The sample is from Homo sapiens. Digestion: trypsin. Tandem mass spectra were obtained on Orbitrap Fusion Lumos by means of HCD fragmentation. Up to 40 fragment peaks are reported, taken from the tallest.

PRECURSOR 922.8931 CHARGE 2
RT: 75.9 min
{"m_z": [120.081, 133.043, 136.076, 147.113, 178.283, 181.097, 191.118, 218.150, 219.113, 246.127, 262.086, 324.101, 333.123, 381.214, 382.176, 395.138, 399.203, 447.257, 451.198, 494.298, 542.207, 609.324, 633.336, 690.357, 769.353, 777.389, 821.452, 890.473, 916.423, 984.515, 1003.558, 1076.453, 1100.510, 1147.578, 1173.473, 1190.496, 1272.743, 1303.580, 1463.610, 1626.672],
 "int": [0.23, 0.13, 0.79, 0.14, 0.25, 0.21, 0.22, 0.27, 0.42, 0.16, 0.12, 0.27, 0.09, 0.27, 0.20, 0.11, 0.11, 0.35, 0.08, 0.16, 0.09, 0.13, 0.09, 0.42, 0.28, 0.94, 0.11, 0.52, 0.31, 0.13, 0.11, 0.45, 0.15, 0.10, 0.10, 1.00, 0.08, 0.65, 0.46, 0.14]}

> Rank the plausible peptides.
FAYC(cam)LNC(cam)FC(cam)DLYAK (prob. 99%)

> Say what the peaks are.
120.08 -> F immonium, 133.04 -> C(cam) immonium, 136.08 -> Y immonium, 147.11 -> y1, 191.12 -> a2, 218.15 -> y2, 219.11 -> b2, 324.10 -> int(YC(cam)), 381.21 -> y3, 382.18 -> b3, 395.14 -> int(AYC(cam)), 494.30 -> y4, 542.21 -> b4, 609.32 -> y5, 769.35 -> y6, 916.42 -> y7, 1173.47 -> y9-NH3, 1190.50 -> y9, 1303.58 -> y10, 1463.61 -> y11, 1626.67 -> y12

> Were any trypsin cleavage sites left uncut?
Zero.

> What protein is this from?
Four and a half LIM domains protein 2 (FHL2, Q14192), residues 206 to 219.